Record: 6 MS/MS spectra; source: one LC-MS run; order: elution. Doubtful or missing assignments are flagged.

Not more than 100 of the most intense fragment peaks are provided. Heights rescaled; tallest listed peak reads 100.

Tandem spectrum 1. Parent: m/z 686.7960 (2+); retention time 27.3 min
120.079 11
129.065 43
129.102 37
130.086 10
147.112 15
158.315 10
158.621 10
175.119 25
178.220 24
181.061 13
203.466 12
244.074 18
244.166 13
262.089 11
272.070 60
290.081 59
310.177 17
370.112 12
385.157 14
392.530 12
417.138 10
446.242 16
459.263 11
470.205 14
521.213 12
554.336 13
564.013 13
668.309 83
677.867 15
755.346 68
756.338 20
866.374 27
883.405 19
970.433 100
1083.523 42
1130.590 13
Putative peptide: EC[Carbamidomethyl]ISQSPTC[Carbamidomethyl]YK
Certainty: 0.99
Calculated monoisotopic mass: 1371.5799 Da
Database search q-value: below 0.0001
Protein: NBAS subunit of NRZ tethering complex (NBAS, A2RRP1)
Taxon: Homo sapiens
Annotated peaks:
m/z 129.102: y1-H2O
m/z 130.086: y1-NH3
m/z 147.112: y1
m/z 262.089: a2
m/z 272.070: b2-H2O
m/z 290.081: b2
m/z 310.177: y2
m/z 385.157: b3-H2O
m/z 470.205: y3
m/z 668.309: y5
m/z 755.346: y6
m/z 866.374: y7-NH3
m/z 883.405: y7
m/z 970.433: y8
m/z 1083.523: y9

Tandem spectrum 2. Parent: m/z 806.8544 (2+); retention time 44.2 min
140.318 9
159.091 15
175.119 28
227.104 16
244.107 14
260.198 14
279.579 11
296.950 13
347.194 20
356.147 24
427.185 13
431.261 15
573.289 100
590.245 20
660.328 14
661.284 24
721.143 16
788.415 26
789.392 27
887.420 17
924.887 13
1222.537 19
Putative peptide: WGFC[Carbamidomethyl]ETEEEAAKR
Certainty: 0.90
Calculated monoisotopic mass: 1611.6988 Da
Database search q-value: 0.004
Protein: Protein sel-1 homolog 1 (SEL1L, Q9UBV2)
Taxon: Homo sapiens
Annotated peaks:
m/z 159.091: imm(W)
m/z 175.119: y1
m/z 244.107: b2
m/z 1222.537: y10

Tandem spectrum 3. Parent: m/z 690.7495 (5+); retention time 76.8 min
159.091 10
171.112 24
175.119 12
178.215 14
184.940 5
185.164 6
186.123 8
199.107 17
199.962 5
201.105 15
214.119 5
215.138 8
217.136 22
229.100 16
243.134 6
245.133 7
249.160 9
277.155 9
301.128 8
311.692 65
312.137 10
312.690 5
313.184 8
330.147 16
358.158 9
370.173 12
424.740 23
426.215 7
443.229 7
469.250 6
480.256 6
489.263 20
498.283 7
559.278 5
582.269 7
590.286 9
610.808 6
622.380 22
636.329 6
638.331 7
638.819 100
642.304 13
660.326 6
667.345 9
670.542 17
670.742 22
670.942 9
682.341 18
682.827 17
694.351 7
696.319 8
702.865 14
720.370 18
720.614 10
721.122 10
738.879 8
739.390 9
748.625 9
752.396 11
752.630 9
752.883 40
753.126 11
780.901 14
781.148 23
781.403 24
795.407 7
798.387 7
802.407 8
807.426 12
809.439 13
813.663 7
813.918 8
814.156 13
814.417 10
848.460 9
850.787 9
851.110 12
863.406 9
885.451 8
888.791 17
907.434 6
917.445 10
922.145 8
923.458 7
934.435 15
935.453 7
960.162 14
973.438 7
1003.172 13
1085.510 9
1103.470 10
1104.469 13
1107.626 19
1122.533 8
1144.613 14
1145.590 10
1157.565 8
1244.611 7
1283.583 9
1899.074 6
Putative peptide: TPMLEDVDEGGIRPWHLVKPSDEPEPPRPR
Certainty: 0.99
Calculated monoisotopic mass: 3448.7198 Da
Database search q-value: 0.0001
Protein: Plexin-B1 (PLXNB1, O43157)
Taxon: Homo sapiens
Annotated peaks:
m/z 159.091: imm(W)
m/z 171.112: a2
m/z 175.119: y1
m/z 199.107: b2
m/z 311.692: y5^2
m/z 312.137: b3-H2O
m/z 330.147: b3
m/z 358.158: internal-LED
m/z 424.740: y7^2
m/z 426.215: y11^3
m/z 443.229: b4
m/z 480.256: y8-H2O^2
m/z 489.263: y8^2
m/z 590.286: y10^2
m/z 622.380: y5
m/z 638.819: y11^2
m/z 670.542: y29^5
m/z 670.742: y29^5 M+1
m/z 670.942: y29^5 M+2
m/z 694.351: y12-NH3^2
m/z 702.865: y12^2
m/z 752.396: y13^2
m/z 807.426: y21^3
m/z 848.460: y7
m/z 888.791: y23^3
m/z 917.445: b16^2
m/z 960.162: y25^3
m/z 1003.172: y26^3
m/z 1144.613: y19-H2O^2

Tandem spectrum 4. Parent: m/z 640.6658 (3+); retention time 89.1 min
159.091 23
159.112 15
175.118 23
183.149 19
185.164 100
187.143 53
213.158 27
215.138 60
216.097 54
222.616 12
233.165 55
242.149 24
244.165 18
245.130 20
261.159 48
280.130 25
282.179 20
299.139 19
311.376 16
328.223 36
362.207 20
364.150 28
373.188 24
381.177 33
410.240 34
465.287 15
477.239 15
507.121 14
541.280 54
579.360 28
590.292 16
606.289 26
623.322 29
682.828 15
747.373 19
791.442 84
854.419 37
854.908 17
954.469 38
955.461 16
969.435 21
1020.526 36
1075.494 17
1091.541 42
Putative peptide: LVTLESWANDPDYLKR
Certainty: 0.90
Calculated monoisotopic mass: 1918.9789 Da
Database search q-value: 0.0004
Protein: RING finger and SPRY domain-containing protein 1 (RSPRY1, Q96DX4)
Taxon: Homo sapiens
Annotated peaks:
m/z 159.091: imm(W)
m/z 175.118: y1
m/z 185.164: a2
m/z 213.158: b2
m/z 579.360: y4
m/z 682.828: y11^2
m/z 791.442: y6
m/z 854.419: y14^2
m/z 1020.526: y8
m/z 1091.541: y9

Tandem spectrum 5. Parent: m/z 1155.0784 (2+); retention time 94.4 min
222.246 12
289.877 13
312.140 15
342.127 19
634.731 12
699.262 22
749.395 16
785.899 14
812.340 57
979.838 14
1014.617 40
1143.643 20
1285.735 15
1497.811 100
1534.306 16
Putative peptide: [Gln->pyro-Glu]-QTEEGGNLPDAAEPDIISTIKK
Certainty: 0.90
Calculated monoisotopic mass: 2308.1434 Da
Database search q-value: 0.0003
Protein: Transient receptor potential cation channel subfamily M member 7 (TRPM7, Q96QT4)
Taxon: Homo sapiens
Annotated peaks:
m/z 342.127: b3
m/z 699.262: b7
m/z 812.340: b8
m/z 1014.617: y9
m/z 1285.735: y12
m/z 1497.811: y14

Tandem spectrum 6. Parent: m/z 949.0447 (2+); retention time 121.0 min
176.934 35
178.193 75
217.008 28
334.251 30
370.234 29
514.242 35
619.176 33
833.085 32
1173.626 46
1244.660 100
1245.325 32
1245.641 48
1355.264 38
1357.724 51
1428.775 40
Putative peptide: KGGILAIASLIGVEGGNATR
Certainty: 0.60
Annotated peaks:
m/z 1173.626: y12
m/z 1244.660: y13
m/z 1357.724: y14
m/z 1428.775: y15

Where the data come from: Organism(s): Homo sapiens. Conditions of this sample: material: retinal pigment epithelium, organelle-enriched fraction; clinical group: early AMD (Minnesota Grading System stage 2). Enzyme: trypsin. Spectra were acquired on Orbitrap Fusion Lumos.